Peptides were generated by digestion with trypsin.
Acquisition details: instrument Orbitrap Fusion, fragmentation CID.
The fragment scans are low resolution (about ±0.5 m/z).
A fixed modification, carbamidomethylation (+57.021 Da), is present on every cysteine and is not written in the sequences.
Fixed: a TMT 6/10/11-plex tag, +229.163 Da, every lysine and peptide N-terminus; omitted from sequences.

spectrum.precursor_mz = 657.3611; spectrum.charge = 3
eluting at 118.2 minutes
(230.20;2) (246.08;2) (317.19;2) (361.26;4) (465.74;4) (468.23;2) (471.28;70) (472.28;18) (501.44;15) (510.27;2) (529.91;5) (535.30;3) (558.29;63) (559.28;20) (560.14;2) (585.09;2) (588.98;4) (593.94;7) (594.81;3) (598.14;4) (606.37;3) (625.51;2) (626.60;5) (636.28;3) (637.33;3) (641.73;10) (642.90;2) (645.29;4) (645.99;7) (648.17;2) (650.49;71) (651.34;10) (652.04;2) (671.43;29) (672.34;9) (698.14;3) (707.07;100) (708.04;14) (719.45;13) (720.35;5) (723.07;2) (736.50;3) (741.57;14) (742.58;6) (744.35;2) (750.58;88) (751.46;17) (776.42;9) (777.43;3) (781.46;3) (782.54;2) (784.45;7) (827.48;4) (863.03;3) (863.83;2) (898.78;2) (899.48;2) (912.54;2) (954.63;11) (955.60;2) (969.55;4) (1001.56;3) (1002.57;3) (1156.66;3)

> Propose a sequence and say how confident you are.
SSMALGPGAGQLLSPGAAR (99%)

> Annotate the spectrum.
246.08 y2, 471.28 y5, 472.28 y5 isotope, 501.44 b9 2+, 529.91 b10 2+, 535.30 b3, 558.29 y6, 559.28 y6 isotope, 593.94 b11 2+, 606.37 b4, 650.49 b12 2+, 671.43 y7, 672.34 y7 isotope, 707.07 b13 2+, 719.45 b5, 720.35 b5 isotope, 741.57 b14-H2O 2+, 750.58 b14 2+, 776.42 b6, 777.43 b6 isotope, 784.45 y8, 863.03 b17 2+, 912.54 y9, 969.55 y10, 1001.56 b9